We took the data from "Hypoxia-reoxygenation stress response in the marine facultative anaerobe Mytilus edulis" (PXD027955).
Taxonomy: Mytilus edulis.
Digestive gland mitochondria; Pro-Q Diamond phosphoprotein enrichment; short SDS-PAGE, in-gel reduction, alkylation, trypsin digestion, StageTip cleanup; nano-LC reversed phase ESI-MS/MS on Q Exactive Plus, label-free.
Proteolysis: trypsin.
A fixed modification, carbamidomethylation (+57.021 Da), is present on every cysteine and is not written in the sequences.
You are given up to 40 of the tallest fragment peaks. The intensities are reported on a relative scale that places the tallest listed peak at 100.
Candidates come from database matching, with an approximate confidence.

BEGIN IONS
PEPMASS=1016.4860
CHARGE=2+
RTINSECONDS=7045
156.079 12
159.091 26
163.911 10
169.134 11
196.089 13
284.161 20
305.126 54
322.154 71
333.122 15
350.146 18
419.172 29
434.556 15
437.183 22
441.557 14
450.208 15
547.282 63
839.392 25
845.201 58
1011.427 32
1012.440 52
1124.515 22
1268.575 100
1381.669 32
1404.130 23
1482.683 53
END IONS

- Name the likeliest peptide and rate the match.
  WYSITLGSIGDYEGTQNK
Confidence in the match: almost certain

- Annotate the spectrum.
  1268.58 → y12
322.15 → a2
547.28 → y5
1482.68 → y14
1381.67 → y13
1011.43 → y9
419.17 → b3-H2O
159.09 → Imm-W
839.39 → y7
1124.52 → y10
437.18 → b3
350.15 → b2

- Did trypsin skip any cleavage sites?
  No missed sites.

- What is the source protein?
  RMDN3 (MEDL_47983, A0A8S3TVW5), residues 199 to 216.